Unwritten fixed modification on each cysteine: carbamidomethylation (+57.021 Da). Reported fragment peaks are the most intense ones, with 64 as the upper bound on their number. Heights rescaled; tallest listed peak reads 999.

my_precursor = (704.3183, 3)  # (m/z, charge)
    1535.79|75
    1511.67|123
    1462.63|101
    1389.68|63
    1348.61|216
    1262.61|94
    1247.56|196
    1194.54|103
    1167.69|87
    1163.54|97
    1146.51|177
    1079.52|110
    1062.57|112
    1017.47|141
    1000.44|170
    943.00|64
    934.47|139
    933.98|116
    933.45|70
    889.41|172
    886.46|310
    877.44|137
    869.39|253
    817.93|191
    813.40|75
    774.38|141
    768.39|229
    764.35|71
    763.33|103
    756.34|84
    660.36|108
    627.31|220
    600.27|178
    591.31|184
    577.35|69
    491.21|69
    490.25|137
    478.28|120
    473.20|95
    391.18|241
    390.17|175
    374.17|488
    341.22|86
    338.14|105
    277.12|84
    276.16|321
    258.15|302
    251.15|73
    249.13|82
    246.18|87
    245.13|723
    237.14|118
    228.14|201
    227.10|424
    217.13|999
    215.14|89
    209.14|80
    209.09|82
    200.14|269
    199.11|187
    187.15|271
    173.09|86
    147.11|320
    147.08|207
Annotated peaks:
m/z 217.13: a(2)
m/z 245.13: b(2)
m/z 374.17: b(3)
m/z 227.10: internal-EP
m/z 276.16: y(2)
m/z 147.11: y(1)
m/z 258.15: y(2)-H2O
m/z 869.39: y(14) 2+
m/z 391.18: y(3)
m/z 627.31: y(5)
m/z 1348.61: y(11)
m/z 1247.56: y(10)
m/z 199.11: internal-EP-CO
m/z 600.27: b(5)
m/z 1146.51: y(9)
m/z 390.17: internal-PEY
m/z 889.41: y(7)
m/z 1000.44: y(8)-NH3
m/z 774.38: y(6)
m/z 1017.47: y(8)
m/z 490.25: y(4)
m/z 1511.67: y(12)
m/z 237.14: internal-HV
m/z 763.33: b(6)
m/z 277.12: internal-FE
m/z 756.34: y(12) 2+
m/z 209.09: internal-EP-H2O
m/z 249.13: internal-FE-CO
m/z 209.14: internal-HV-CO
Peptide: PFEPEYTTEQDFHVDEK
Certainty: 0.99
Competing matches: none in contention
Molecular formula: C95H131N21O34
Mass error: +7.7 ppm
Backbone bonds with an ion: 14 of 16

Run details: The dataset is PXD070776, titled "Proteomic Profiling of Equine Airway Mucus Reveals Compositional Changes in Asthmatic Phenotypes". The material is from Equus caballus. The sample was digested using trypsin. Acquired on Q Exactive HF with HCD.